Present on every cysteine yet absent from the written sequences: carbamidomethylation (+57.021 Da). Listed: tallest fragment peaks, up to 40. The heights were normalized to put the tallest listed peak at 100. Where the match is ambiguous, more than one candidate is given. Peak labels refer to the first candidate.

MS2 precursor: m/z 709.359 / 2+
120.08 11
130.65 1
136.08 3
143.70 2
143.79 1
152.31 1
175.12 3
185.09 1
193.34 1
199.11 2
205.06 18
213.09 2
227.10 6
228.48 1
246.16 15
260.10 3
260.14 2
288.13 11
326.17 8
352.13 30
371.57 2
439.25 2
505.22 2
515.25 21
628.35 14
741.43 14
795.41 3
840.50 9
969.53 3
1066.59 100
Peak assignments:
m/z 175.12: y1
m/z 246.16: y2
m/z 515.25: y5
m/z 628.35: y6
m/z 741.43: y7
m/z 840.50: y8
m/z 969.53: y9
m/z 1066.59: y10
m/z 205.06: b2
m/z 352.13: b3
m/z 288.13: b3-CH4SO
m/z 199.11: int PE-CO
m/z 227.10: int PE
m/z 326.17: int PEV
m/z 439.25: int PEVI
m/z 120.08: immonium F
Plausible peptides:
1. M(+15.99)GFPEVILPGDAR (99%)
Modified residues: oxidation on M1 | Molecular formula: C63H100N16O19S | Intensity explained: 92% | Protein's organism: Trichoplusia ni | Order not shown by the fragments: M1-G2, P9-D11

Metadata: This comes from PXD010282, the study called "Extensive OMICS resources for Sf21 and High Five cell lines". The study covers Spodoptera frugiperda and Trichoplusia ni. The protease here was trypsin. Note that fragments of known charge are reported as if singly charged.